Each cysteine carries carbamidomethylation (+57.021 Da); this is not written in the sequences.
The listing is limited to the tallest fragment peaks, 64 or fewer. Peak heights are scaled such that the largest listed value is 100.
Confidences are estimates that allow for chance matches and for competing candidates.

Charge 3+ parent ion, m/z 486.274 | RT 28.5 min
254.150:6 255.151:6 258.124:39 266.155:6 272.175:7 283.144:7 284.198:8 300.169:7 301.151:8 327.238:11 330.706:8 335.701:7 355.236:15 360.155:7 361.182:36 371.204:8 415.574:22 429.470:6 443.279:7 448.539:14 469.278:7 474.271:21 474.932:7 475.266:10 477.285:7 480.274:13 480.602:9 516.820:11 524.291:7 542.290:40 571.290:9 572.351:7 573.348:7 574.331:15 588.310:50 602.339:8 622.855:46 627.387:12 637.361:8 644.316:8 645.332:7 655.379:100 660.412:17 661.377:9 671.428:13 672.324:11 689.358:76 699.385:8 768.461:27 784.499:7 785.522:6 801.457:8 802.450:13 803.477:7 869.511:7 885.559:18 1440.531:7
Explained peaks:
y3 +DAR: 361.182
y4 +L: 474.271
y5 +N: 588.310
y6 +T: 689.358
y7 +L: 802.450
b3 +KGD: 301.151
b6 +LAG: 542.290
b7 +L: 655.379
b8 +L: 768.461
b9 +T: 869.511
y5-NH3: 571.290
y6-NH3: 672.324
b3-H2O: 283.144
b7-H2O: 637.361
a7: 627.387
precursor-H2O^3: 480.274
precursor-NH3^3: 480.602
int(GLL): 284.198
int(LAGL): 355.236
ID: KGDLAGLLTNLDAR
Assignment confidence: high, 99%
Other contenders: nothing close
PTMs: none
Elemental formula: C62H109N19O21
Matched intensity: 53%
Cleavages seen: 7 of 13
Protein: Holliday junction branch migration complex subunit RuvB (ruvB, Q1D2J8)
Position in protein: 96-109
Observed mass: 1455.800 Da
Stretches of unproven order: K1-D3, L4-G6, D12-R14

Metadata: The sample was taken from Myxococcus xanthus DK 1622. Experimental condition: strain: DK1622 background; material: cells. Peptides were generated by digestion with trypsin. MS2 spectra: HCD, acquired on Orbitrap Exploris 480.